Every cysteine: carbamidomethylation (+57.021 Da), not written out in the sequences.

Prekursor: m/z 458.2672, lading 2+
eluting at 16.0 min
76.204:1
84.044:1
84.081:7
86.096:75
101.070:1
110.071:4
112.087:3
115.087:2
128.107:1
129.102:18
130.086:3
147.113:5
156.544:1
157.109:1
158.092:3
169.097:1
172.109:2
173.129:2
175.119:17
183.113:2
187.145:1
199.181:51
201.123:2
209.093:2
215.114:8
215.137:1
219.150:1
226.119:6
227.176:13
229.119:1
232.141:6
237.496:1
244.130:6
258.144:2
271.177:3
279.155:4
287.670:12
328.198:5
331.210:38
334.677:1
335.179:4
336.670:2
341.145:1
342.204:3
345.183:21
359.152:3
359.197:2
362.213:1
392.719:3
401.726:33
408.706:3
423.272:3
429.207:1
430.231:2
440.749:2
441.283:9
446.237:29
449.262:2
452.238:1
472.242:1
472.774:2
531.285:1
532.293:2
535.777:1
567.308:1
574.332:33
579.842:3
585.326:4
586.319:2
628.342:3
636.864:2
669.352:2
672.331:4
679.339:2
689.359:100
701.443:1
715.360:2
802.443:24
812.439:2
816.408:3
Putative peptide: LLDKDVGR
Certainty: 99%
Modifications: none; Chemical formula: C39H70N12O13; Calculated mass: 914.5185 Da; Mass error: +1.4 ppm; Intensity explained: 80%; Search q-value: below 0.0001; Order not fixed by the main ion series: none
Assigned peaks:
| m/z | ion |
|---|---|
| 175.119 | y1 |
| 232.141 | y2 |
| 331.210 | y3 |
| 446.237 | y4 |
| 574.332 | y5 |
| 287.670 | y5 2+ |
| 689.359 | y6 |
| 345.183 | y6 2+ |
| 802.443 | y7 |
| 401.726 | y7 2+ |
| 227.176 | b2 |
| 342.204 | b3 |
| 585.326 | b5 |
| 157.109 | y1-H2O |
| 158.092 | y1-NH3 |
| 215.114 | y2-NH3 |
| 429.207 | y4-NH3 |
| 279.155 | y5-NH3 2+ |
| 672.331 | y6-NH3 |
| 336.670 | y6-NH3 2+ |
| 392.719 | y7-H2O 2+ |
| 199.181 | a2 |
| 449.262 | precursor-H2O 2+ |
| 201.123 | internal LD-CO |
| 229.119 | internal LD |
| 244.130 | internal DK |
| 472.242 | internal LDKD |
| 84.081 | immonium K-NH3 |
| 86.096 | immonium L/I |
| 112.087 | immonium R-NH3 |

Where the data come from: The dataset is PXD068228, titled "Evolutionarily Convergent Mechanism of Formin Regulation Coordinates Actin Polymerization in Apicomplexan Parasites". Sample origin: Toxoplasma gondii ME49. Conditions of this sample: strain: ME49; extract: in-gel tryptic digest. Digested with trypsin. The peptides were measured on Orbitrap Eclipse.